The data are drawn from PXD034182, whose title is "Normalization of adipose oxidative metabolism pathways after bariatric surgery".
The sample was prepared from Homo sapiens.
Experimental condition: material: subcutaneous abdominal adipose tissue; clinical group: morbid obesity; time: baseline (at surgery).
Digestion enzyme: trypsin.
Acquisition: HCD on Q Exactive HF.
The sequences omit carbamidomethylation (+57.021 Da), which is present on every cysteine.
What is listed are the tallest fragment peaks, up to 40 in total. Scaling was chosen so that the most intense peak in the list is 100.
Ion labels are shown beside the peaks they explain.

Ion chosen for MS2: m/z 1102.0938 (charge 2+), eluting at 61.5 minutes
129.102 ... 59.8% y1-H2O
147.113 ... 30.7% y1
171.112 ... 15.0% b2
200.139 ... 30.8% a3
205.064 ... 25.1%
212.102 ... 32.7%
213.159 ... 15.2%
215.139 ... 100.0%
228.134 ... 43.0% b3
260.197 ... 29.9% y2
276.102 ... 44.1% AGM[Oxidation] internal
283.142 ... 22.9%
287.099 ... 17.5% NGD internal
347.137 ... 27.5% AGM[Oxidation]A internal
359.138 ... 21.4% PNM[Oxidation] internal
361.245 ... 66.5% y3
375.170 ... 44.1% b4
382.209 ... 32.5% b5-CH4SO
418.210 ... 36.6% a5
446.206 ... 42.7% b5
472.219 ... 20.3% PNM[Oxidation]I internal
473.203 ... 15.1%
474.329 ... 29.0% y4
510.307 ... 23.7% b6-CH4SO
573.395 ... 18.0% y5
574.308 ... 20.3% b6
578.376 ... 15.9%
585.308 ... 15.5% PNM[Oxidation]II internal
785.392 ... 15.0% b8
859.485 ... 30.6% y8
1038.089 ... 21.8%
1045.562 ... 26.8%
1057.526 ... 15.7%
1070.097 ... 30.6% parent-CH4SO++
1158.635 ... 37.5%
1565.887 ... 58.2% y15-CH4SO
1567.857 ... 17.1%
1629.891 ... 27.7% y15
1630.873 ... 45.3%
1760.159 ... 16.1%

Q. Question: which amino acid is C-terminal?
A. Lysine, symbol K.

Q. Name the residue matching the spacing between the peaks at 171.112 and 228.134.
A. Here the gap is 57.022, a match for glycine (G) with its residue mass of 57.021.

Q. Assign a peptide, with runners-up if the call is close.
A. VAGM[Oxidation]AKPNM[Oxidation]IISVNGDVITIK
Conf.: very strong

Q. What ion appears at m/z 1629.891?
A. The peak at m/z 1629.891 is the ion y15, which here means the last 15 residues (PNMIISVNGDVITIK), charge 1+.

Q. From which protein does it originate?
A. Fatty acid-binding protein, adipocyte (FABP4, P15090), residues 33 to 53.

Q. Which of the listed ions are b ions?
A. b2, b3, b4, b5, b6 and b8.

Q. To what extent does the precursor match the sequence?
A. Calculated m/z 1102.0949 implies an error of -1.0 ppm.